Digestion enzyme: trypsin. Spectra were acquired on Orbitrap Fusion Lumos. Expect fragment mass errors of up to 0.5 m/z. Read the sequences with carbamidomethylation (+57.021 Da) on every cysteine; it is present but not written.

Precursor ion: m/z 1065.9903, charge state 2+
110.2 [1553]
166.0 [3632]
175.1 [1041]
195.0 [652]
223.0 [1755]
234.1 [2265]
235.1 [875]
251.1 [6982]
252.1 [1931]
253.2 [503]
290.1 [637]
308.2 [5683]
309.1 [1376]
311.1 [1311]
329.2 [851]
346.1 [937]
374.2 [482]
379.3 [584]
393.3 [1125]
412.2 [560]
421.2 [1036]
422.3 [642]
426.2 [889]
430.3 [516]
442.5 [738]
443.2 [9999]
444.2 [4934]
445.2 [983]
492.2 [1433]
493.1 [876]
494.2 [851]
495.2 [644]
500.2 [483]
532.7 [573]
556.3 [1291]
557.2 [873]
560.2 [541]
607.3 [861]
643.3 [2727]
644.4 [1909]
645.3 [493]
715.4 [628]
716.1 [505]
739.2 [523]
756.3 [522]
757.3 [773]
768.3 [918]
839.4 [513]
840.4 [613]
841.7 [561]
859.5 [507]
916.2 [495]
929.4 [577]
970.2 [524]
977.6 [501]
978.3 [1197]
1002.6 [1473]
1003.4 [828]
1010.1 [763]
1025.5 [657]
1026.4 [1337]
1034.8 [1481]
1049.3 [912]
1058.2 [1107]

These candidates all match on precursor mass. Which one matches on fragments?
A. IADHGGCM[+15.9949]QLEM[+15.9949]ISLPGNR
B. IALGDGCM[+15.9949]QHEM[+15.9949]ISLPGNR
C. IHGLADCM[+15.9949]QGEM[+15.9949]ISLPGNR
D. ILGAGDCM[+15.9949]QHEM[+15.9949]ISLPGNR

C, sequence IHGLADCM[+15.9949]QGEM[+15.9949]ISLPGNR. The b and y ion matches total 8 for A, 6 for B, 11 for C and 7 for D.

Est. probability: 99%
Fragment matches:
175.1  y1+
223.0  a2+
234.1  b2-NH3+
251.1  b2+
290.1  b3-H2O+
308.2  b3+
329.2  y3-NH3+
346.1  y3+
393.3  a4+
421.2  b4+
426.2  y4-NH3+
443.2  y4+
492.2  b5+
556.3  y5+
607.3  b6+
643.3  y6+
756.3  y7+